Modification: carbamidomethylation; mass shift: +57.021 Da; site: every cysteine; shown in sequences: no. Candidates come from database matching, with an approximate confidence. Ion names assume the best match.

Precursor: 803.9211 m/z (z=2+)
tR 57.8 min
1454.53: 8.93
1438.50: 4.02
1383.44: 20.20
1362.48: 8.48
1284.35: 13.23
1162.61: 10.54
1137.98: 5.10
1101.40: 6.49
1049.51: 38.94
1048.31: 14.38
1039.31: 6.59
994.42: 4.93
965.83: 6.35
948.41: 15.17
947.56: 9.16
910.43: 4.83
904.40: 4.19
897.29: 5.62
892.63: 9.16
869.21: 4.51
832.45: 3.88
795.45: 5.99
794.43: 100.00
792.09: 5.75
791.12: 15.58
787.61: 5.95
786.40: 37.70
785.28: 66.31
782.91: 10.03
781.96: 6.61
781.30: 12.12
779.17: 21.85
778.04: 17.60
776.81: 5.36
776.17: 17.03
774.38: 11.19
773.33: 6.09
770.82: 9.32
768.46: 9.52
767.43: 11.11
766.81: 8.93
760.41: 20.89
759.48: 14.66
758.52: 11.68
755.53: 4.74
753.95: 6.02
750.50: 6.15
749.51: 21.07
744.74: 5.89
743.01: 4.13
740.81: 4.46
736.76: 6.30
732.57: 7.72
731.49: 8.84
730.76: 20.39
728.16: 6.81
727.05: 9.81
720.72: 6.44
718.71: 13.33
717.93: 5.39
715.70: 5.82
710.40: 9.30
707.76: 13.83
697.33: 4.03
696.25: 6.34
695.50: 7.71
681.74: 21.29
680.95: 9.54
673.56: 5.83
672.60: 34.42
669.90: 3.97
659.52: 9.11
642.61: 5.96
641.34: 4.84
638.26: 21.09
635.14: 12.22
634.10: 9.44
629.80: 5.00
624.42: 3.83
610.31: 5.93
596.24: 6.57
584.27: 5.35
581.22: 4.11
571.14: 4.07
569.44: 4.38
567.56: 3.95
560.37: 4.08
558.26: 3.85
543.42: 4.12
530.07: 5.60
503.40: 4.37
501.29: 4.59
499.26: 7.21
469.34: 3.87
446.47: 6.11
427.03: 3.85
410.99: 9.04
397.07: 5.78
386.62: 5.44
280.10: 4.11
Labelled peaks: prec-H2O^2+ 794.43, y9 1049.51, y12^2+ 681.74, y11^2+ 638.26, b12 1383.44, y8 948.41, b11 1284.35, y10 1162.61, b13 1454.53, y12 1362.48, b9 1039.31, b6-H2O 641.34, b8 910.43, b4-H2O 427.03, b5 558.26
Matches:
1) FPSLLTHNENMVAK[+6.0201] (prob. 99%)
Modifications: a heavy SILAC label on K14
Chemical formula: C65[13C]6H113N19O21S
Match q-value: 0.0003
Protein match: Large ribosomal subunit protein uL1 (Rpl10a, P53026)
Protein's organism: Mus musculus
Measured neutral mass: 1605.828 Da
Order not fixed by the main ion series: F1-P2, H7-N8, N10-M11

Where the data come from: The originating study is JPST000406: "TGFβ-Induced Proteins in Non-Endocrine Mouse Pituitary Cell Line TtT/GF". Biological source: Mus musculus. The peptides come from proteins digested with trypsin. The instrument in this experiment was LTQ Orbitrap. Fragment m/z values are accurate only to about 0.5.